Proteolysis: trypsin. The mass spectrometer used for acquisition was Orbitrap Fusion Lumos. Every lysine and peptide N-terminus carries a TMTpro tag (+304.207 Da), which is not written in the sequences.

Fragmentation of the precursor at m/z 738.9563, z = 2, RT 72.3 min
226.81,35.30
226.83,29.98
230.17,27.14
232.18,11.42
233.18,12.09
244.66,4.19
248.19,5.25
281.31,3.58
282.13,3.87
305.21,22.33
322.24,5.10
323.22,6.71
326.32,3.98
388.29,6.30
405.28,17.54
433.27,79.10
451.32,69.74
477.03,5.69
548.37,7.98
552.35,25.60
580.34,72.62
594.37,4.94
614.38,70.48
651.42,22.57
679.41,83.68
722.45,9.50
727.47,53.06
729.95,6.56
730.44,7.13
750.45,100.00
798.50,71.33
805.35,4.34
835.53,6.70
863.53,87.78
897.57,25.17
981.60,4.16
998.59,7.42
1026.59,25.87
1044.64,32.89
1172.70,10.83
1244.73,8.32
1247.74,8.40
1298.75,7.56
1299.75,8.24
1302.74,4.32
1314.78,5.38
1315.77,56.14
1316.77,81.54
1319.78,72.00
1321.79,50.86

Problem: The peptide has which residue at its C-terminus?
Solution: Residue: lysine (K).

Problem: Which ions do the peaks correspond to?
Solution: cleaved tag (305.21), a1 (405.28), b1 (433.27), y1 (451.32), a2 (552.35), b2 (580.34), y2 (614.38), a3 (651.42), b3 (679.41), a4 (722.45), y3 (727.47), p-H2O(2+) (729.95), p-NH3(2+) (730.44), b4 (750.45), y4 (798.50), a5 (835.53), b5 (863.53), y5 (897.57), a6 (998.59), b6 (1026.59), y6 (1044.64)

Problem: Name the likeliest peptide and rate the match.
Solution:
- QFVALYK (0.99)

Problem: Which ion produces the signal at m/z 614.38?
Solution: The signal at m/z 614.38 is annotated y2: the last 2 residues (YK), charge 1+.

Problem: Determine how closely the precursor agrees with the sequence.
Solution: Calculated m/z 738.9571 implies an error of -1.1 ppm.

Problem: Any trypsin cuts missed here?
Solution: None.

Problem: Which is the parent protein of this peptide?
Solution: Ribosomal RNA small subunit methyltransferase A (rsmA, Q6MQ47), residues 263 to 269.